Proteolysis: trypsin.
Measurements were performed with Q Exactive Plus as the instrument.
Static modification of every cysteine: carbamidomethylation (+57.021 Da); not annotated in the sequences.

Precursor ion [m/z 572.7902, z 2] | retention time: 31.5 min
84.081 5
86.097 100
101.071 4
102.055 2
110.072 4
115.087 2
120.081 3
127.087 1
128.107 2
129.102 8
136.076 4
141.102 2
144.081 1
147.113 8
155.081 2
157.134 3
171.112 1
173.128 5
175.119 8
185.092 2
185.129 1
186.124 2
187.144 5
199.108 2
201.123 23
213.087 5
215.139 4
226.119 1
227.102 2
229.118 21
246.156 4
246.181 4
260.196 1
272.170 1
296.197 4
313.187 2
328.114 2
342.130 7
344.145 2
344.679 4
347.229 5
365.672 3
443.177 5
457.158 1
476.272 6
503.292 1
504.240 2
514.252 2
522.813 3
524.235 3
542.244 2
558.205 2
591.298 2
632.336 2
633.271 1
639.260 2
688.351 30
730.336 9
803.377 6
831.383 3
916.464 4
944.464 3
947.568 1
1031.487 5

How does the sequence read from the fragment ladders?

The precursor sits at m/z 572.7902 with charge 2+, so the neutral mass is 1143.566 Da.

y series read C-terminus first; origin at water plus a proton (19.018):
y1 147.113: +128.095 = K
y2 246.181: +99.068 = V
y3 347.229: +101.048 = T
y4 476.272: +129.043 = E
y5 591.298: +115.026 = D
y6 688.351: +97.053 = P
y7 803.377: +115.026 = D
y8 916.464: +113.087 = L/I
y9 1031.487: +115.023 = D
Gap from the last y ion to MH+: 113.09 = L/I

The peptide that matches is IDIDPDETVK, with a calculated mass of 1143.566 Da. These steps cannot tell L from I.

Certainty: 0.99
Ions assigned: 84.081: immonium K-NH3; 86.097: immonium L/I; 102.055: immonium E; 129.102: y1-H2O; 147.113: y1; 185.092: int. DP-CO; 201.123: a2; 213.087: int. DP; 229.118: b2; 246.181: y2; 328.114: int. DPD; 342.130: int. PDE; 344.145: int. DID; 344.679: y6++; 347.229: y3; 443.177: int. PDET; 457.158: int. DPDE; 476.272: y4; 542.244: int. PDETV; 591.298: y5; 688.351: y6; 803.377: y7; 916.464: y8; 1031.487: y9